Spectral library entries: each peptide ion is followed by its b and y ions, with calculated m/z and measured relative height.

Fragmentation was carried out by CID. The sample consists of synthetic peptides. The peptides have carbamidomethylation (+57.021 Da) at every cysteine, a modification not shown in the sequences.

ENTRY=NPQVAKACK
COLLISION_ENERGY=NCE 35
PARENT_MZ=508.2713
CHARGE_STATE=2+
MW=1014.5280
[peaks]
212.103 / 30 <b2>; 289.160 / 10 <y5^2+>; 307.143 / 70 <y2>; 340.162 / 120 <b3>; 378.181 / 190 <y3>;
402.723 / 200 <y7^2+>; 435.219 / 70 <b8^2+>; 439.230 / 140 <b4>; 451.250 / 999 <y8^2+>; 577.313 / 340 <y5>;
638.362 / 40 <b6>; 676.381 / 300 <y6>; 709.399 / 40 <b7>; 804.440 / 90 <y7>; 869.430 / 100 <b8>;
901.492 / 10 <y8>

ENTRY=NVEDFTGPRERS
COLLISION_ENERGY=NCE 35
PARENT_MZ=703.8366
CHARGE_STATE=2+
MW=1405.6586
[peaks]
214.119 / 10 <b2>; 262.151 / 50 <y2>; 343.161 / 20 <b3>; 351.188 / 20 <y6^2+>; 391.194 / 30 <y3>;
401.712 / 20 <y7^2+>; 458.188 / 50 <b4>; 475.246 / 999 <y8^2+>; 532.760 / 290 <y9^2+>; 597.281 / 50 <y10^2+>;
605.257 / 20 <b5>; 644.347 / 20 <y5>; 646.815 / 30 <y11^2+>; 651.315 / 110 <b11^2+>; 802.417 / 10 <y7>;
949.485 / 10 <y8>; 1016.480 / 20 <b9>; 1145.522 / 60 <b10>

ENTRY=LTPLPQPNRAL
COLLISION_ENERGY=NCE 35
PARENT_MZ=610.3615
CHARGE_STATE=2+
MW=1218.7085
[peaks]
215.139 / 10 <b2>; 312.192 / 20 <b3>; 398.227 / 150 <y7^2+>; 425.276 / 80 <b4>; 503.296 / 999 <y9^2+>;
544.814 / 60 <b10^2+>; 553.819 / 30 <y10^2+>; 570.336 / 70 <y5>; 650.387 / 30 <b6>; 795.447 / 270 <y7>;
1005.584 / 80 <y9>